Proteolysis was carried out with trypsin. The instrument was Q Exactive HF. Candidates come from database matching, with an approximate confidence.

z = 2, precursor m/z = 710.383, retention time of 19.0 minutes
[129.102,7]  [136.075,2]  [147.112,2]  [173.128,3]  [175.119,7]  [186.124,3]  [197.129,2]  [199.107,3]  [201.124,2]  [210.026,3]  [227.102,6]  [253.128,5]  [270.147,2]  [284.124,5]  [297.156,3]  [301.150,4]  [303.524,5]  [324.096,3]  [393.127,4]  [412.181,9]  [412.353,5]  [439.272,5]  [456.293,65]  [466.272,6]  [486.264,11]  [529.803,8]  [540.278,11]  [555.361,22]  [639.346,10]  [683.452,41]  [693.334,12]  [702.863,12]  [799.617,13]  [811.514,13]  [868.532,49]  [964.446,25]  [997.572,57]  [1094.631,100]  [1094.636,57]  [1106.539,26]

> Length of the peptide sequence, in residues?
Number of residues: 13.

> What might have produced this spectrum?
{"(-17.03)-QDVPEGQKVPLAR": "high, 99%"}

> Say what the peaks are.
175.12 -> y1+, 197.13 -> internal VP, 199.11 -> internal PE-CO, 227.10 -> internal PE, 284.12 -> internal PEG, 412.18 -> internal PEGQ, 439.27 -> y4-NH3+, 456.29 -> y4+, 540.28 -> internal PEGQK, 555.36 -> y5+, 639.35 -> internal PEGQKV, 683.45 -> y6+, 811.51 -> y7+, 868.53 -> y8+, 997.57 -> y9+, 1094.63 -> y10+

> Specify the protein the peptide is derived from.
Vesicle-fusing ATPase (CHLRE_10g461250v5, A8I175), residues 698 to 710.

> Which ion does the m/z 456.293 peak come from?
What appears at m/z 456.293 is y4+, namely the last 4 residues (PLAR), charge 1+.